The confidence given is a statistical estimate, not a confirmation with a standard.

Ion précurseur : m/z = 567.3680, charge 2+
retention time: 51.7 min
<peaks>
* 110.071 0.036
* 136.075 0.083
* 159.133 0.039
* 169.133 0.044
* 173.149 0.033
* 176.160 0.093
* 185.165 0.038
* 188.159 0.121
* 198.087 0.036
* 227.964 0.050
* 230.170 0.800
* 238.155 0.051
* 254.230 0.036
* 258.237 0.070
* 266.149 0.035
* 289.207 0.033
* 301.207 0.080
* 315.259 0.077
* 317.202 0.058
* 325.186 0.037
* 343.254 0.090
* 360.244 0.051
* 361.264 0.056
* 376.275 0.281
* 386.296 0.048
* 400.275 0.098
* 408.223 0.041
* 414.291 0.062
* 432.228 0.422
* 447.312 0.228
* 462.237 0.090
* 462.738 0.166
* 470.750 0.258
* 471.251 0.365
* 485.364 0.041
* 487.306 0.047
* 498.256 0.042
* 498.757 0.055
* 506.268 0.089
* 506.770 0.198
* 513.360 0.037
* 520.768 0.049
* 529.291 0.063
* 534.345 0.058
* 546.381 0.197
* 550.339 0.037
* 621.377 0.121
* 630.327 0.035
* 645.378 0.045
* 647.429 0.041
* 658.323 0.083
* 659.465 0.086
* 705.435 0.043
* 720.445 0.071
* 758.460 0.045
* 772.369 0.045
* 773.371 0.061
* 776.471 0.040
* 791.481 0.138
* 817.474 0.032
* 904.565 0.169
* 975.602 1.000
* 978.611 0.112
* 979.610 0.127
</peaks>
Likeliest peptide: (tmt)-SGLTGIK(tmt) [75%]
Observed mass: 1132.721 Da
Marked peaks: [(230.170, "whole tag"), (376.275, "y1"), (546.381, "y3"), (317.202, "b1"), (487.306, "b3"), (645.378, "b5"), (758.460, "b6"), (647.429, "y4"), (289.207, "a1")]

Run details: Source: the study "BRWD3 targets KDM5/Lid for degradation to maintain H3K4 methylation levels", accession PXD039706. The biological source of the sample is Drosophila melanogaster. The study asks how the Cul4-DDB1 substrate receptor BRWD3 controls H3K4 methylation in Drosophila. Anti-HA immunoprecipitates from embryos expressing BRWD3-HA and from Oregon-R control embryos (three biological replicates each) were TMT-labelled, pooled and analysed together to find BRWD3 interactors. The sample: material: embryos; time: 18-24 h after egg laying; extract: anti-HA immunoprecipitation; mixed conditions: BRWD3-HA IP and Oregon-R control IP, 3 replicates each. The digesting enzyme was trypsin. MS/MS on Orbitrap Fusion, fragmentation by HCD.